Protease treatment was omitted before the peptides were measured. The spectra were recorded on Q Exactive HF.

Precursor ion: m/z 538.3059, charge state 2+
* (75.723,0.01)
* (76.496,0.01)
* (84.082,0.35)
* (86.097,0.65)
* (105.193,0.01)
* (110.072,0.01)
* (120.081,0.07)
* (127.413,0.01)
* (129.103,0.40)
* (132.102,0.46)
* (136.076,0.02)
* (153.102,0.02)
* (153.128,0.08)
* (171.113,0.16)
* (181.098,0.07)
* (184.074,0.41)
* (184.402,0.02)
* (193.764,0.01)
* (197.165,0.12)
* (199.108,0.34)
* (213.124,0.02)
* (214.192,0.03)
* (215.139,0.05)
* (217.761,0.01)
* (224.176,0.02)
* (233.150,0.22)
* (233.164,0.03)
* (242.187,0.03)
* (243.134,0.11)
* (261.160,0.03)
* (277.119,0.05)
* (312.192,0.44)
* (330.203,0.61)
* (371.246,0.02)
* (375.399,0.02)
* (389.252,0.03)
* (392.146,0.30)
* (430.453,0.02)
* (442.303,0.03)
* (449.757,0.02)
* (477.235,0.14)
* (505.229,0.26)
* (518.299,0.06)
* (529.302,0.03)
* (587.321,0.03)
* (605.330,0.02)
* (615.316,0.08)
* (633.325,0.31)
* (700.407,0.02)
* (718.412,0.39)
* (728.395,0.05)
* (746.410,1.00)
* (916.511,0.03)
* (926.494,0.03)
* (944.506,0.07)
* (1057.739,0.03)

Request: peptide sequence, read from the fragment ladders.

Taking the precursor at m/z 538.3059 with its charge of 2+, we get a neutral mass of 1074.597 Da.

y ladder, read from the C-terminal end, beginning with water plus a proton (19.018):
y1 132.102: +113.084 = L/I
y2 233.150: +101.048 = T
y3 330.203: +97.053 = P
Remaining mass between the last y ion and MH+: 745.40 = a gap, not read here

b series, read from the N-terminus, starting from a proton (1.007):
b2 242.187: +241.180 = a gap, perhaps K + L/I
b3 389.252: +147.065 = F
b4 518.299: +129.047 = E
b5 633.325: +115.026 = D
b6 746.410: +113.085 = L/I
b8 944.506: +198.096 = a gap, perhaps P + T
Gap between the last b ion and the whole peptide (MH+, less water): 113.09 = L/I

Sequence with mass gaps: <gap 241.180>FEDLPTL. Leu and Ile weigh the same, so both are written L.

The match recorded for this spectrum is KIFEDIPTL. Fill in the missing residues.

241.180: KI, 241.179 by calculation
Calculated mass 1074.596 Da; observed 1074.597 Da.

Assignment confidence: high, 99%
Fragment assignments:
  132.102 y1+
  233.150 y2+
  330.203 y3+
  242.187 b2+
  389.252 b3+
  518.299 b4+
  633.325 b5+
  746.410 b6+
  944.506 b8+
  215.139 y2-H2O+
  312.192 y3-H2O+
  224.176 b2-H2O+
  371.246 b3-H2O+
  615.316 b5-H2O+
  728.395 b6-H2O+
  926.494 b8-H2O+
  214.192 a2+
  605.330 a5+
  718.412 a6+
  916.511 a8+
  529.302 p-H2O++
  171.113 internal PT-CO
  181.098 internal PT-H2O
  199.108 internal PT
  233.164 internal IF-CO
  261.160 internal IF
  277.119 internal FE
  392.146 internal FED
  505.229 internal IFED
  84.082 K-NH3 immonium
  86.097 L/I immonium
  120.081 F immonium